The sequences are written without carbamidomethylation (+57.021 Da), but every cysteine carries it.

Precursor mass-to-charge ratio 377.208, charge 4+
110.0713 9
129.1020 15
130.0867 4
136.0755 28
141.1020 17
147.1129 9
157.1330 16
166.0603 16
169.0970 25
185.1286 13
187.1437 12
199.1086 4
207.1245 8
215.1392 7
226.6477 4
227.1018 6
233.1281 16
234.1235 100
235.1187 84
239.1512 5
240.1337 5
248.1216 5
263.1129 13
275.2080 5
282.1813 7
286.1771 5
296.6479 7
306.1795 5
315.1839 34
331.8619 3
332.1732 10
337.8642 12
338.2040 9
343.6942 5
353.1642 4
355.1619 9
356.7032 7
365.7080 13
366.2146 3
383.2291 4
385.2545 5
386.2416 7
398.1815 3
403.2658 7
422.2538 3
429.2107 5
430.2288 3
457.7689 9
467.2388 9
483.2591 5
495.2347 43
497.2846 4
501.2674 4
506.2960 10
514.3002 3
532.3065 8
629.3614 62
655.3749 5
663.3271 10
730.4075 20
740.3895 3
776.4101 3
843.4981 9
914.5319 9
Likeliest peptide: PHPYPALTPEQKK, 99%
Monoisotopic mass: 1504.8038 Da
Intensity explained: 76%
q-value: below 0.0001
Source protein: Fructose-bisphosphate aldolase A (Aldoa, P05064)
Neutral mass: 1504.803 Da
Assigned peaks:
m/z 110.07: immonium H
m/z 129.10: y_1-H2O
m/z 130.09: y_1-NH3
m/z 136.08: immonium Y
m/z 141.10: int. PA-CO
m/z 147.11: y_1
m/z 157.13: int. AL-CO
m/z 169.10: int. PA
m/z 185.13: int. AL
m/z 187.14: int. LT-CO
m/z 199.11: int. TP
m/z 207.12: a_2
m/z 215.14: int. LT
m/z 227.10: int. PE
m/z 235.12: b_2
m/z 248.12: b_4++
m/z 275.21: y_2
m/z 282.18: int. PAL
m/z 286.18: int. ALT
m/z 296.65: b_5++
m/z 306.18: y_5-H2O++
m/z 315.18: y_5++
m/z 332.17: b_3
m/z 337.86: y_9+++
m/z 355.16: int. PEQ
m/z 356.70: y_6-H2O++
m/z 365.71: y_6++
m/z 383.23: int. PALT
m/z 385.25: y_3-H2O
m/z 386.24: y_3-NH3
m/z 398.18: int. HPY
m/z 403.27: y_3
m/z 422.25: y_7++
m/z 429.21: int. PYPA
m/z 430.23: b_8-H2O++
m/z 457.77: y_8++
m/z 467.24: a_4
m/z 483.26: int. PEQK
m/z 495.23: b_4
m/z 497.28: y_9-H2O++
m/z 506.30: y_9++
m/z 514.30: y_4-H2O
m/z 532.31: y_4
m/z 629.36: y_5
m/z 663.33: b_6
m/z 730.41: y_6
m/z 776.41: b_7
m/z 843.50: y_7
m/z 914.53: y_8

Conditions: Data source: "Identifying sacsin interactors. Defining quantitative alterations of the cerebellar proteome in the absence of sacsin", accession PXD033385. The study covers Homo sapiens and Mus musculus. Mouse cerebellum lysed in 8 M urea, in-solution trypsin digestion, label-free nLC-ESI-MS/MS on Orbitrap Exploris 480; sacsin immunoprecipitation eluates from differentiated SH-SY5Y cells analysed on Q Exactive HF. Recorded for this sample: strain: C57BL/6; material: cerebellum; genotype: wild type; extract: whole tissue lysate (8 M urea); method: Orbitrap Exploris 480. Digestion of the proteins employed trypsin. Fragmented by HCD.